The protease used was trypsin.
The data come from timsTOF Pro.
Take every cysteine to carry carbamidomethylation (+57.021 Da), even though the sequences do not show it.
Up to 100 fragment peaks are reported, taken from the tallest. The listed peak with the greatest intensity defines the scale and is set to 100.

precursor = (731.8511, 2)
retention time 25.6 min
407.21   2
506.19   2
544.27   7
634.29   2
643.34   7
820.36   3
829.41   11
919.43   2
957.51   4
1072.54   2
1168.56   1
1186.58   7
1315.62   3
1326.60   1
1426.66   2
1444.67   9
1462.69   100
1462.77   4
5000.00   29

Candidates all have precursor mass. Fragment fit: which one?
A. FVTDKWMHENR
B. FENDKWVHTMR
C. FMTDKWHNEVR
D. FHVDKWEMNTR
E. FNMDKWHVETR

Chosen: B (FENDKWVHTMR).

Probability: 99%
Assignments: 407.21 y3+, 544.27 y4+, 643.34 y5+, 829.41 y6+, 957.51 y7+, 1072.54 y8+, 1186.58 y9+, 1315.62 y10+, 506.19 b4+, 634.29 b5+, 820.36 b6+, 919.43 b7+, 1462.69 precursor+